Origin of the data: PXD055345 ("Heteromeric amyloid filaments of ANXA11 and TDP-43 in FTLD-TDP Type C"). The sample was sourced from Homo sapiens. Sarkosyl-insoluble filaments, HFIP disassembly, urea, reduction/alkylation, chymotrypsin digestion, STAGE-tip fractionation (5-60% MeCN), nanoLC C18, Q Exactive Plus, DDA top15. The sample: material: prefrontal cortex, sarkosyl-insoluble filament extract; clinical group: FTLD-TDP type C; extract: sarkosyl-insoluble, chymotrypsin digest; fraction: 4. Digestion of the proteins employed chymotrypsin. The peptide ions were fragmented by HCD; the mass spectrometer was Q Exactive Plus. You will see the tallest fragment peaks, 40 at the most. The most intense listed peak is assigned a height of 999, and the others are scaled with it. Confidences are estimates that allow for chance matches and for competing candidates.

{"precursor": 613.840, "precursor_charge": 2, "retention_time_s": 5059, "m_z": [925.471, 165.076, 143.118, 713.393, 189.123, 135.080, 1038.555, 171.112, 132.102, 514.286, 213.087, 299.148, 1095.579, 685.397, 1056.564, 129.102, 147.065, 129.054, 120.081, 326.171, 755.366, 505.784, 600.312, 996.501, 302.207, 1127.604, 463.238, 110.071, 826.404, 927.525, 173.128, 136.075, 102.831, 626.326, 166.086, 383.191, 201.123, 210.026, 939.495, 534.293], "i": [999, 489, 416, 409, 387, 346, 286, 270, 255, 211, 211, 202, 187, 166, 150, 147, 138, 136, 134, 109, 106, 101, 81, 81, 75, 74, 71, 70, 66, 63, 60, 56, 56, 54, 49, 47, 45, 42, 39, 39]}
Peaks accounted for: 132.10 y_1 +L; 189.12 y_2 +G; 302.21 y_3 +L; 514.29 y_5 +PD; 927.53 y_9; 1056.56 y_10 +E; 1127.60 y_11 +A; 171.11 b_2 +VA; 600.31 b_6; 713.39 b_7 +L; 925.47 b_9 +PD; 463.24 b_9++; 1038.56 b_10 +L; 1095.58 b_11 +G; 143.12 a_2; 685.40 a_7; 173.13 int(SL-CO); 201.12 int(SL); 213.09 int(PD); 326.17 int(LPD); 383.19 int(PDLG)
Interpretation: VAEGRSLPDLGL
Confidence: 99%
Molecular formula: C53H91N15O18; Theoretical neutral mass: 1225.6667 Da; Explained intensity: 66%; Cleavages seen: 8 of 11; Precursor neutral mass: 1225.665 Da; Residues whose order the peaks leave open: G4-S6, P8-D9